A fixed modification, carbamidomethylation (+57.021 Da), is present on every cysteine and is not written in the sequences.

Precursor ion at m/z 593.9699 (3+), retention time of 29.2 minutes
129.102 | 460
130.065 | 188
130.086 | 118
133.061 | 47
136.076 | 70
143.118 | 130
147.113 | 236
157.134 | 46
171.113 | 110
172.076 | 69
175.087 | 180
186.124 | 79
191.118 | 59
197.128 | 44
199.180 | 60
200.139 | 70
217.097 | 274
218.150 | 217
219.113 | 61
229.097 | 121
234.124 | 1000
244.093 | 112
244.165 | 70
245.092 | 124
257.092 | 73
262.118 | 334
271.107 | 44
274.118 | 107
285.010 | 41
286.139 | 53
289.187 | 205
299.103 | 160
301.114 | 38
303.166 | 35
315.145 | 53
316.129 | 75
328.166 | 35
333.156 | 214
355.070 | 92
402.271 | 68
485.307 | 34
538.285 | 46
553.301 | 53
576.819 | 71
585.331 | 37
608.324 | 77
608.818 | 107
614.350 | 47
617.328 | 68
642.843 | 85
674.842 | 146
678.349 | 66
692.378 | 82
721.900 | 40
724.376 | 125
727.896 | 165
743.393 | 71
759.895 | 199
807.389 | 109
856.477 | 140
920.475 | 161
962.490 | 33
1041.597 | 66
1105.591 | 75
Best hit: NFAVDQGKLEEM[+15.9949]IAAK, probability 0.99
PTMs: oxidation on M12
Formula: C77H126N20O26S
Calculated monoisotopic mass: 1778.8873 Da
Precursor mass error: +0.3 ppm
Organism: Aliivibrio salmonicida
Order not shown by the fragments: N1-F2, G7-K8, E11-M12
Peak identities:
129.102 | 460 y1-18
130.065 | 188 unknown
130.086 | 118 y1-17
133.061 | 47 unknown
136.076 | 70 unknown
143.118 | 130 AV-28 internal
147.113 | 236 y1
157.134 | 46 unknown
171.113 | 110 AV internal
172.076 | 69 unknown
175.087 | 180 unknown
186.124 | 79 GK internal
191.118 | 59 FA-28 internal
197.128 | 44 unknown
199.180 | 60 unknown
200.139 | 70 y2-18
217.097 | 274 unknown
218.150 | 217 y2
219.113 | 61 FA internal
229.097 | 121 unknown
234.124 | 1000 a2
244.093 | 112 DQ internal
244.165 | 70 unknown
245.092 | 124 b2-17
257.092 | 73 unknown
262.118 | 334 b2
271.107 | 44 unknown
274.118 | 107 unknown
285.010 | 41 unknown
286.139 | 53 AVD internal
289.187 | 205 y3
299.103 | 160 unknown
301.114 | 38 DQG internal
303.166 | 35 unknown
315.145 | 53 b3-18
316.129 | 75 b3-17
328.166 | 35 unknown
333.156 | 214 b3
355.070 | 92 unknown
402.271 | 68 y4
485.307 | 34 y5-64
538.285 | 46 unknown
553.301 | 53 y10^2+
576.819 | 71 unknown
585.331 | 37 y11-64^2+
608.324 | 77 y11-18^2+
608.818 | 107 y11-17^2+
614.350 | 47 y6-64
617.328 | 68 y11^2+
642.843 | 85 y12-64^2+
674.842 | 146 y12^2+
678.349 | 66 y6
692.378 | 82 y13-64^2+
721.900 | 40 unknown
724.376 | 125 y13^2+
727.896 | 165 y14-64^2+
743.393 | 71 y7-64
759.895 | 199 y14^2+
807.389 | 109 y7
856.477 | 140 y8-64
920.475 | 161 y8
962.490 | 33 unknown
1041.597 | 66 y10-64
1105.591 | 75 y10

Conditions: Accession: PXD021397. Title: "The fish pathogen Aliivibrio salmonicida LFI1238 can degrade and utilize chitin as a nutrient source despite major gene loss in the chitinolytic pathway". The specimen is from Aliivibrio salmonicida LFI1238. Experimental condition: strain: LFI1238; medium: minimal medium with 1% beta-chitin as sole carbon source; time: mid-exponential phase. Digested with trypsin. The spectra come from Q Exactive, and fragmentation was by HCD.